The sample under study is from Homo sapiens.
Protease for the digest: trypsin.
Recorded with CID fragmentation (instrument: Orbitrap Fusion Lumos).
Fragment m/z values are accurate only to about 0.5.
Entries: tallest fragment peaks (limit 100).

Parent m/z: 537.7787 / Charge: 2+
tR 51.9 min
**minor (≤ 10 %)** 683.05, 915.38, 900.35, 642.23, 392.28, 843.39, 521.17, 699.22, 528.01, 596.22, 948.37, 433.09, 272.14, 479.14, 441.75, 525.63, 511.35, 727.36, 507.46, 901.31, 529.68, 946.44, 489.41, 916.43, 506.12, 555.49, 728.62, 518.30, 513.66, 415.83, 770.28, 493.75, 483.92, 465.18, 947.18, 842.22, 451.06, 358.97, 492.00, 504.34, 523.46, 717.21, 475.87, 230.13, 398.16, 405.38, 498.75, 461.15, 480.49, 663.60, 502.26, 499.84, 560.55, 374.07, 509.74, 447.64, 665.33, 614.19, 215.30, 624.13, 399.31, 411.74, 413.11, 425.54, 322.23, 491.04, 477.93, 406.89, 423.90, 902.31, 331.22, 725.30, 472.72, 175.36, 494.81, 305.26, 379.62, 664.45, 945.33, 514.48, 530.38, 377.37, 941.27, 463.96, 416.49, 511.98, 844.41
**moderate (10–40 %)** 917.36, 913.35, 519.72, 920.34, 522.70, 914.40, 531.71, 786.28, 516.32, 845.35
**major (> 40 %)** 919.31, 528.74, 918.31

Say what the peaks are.
433.09 -> y5; 596.22 -> y6; 392.28 -> b1; 479.14 -> b2; 642.23 -> b3; 699.22 -> b4; 786.28 -> b5; 843.39 -> b6; 900.35 -> b7; 461.15 -> b2-18; 528.74 -> precursor-18^2; 844.41 -> b6 13C; 901.31 -> b7 13C

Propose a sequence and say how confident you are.
[TMTpro]-SSYGSGGR (99%)

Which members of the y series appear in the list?
y5 and y6.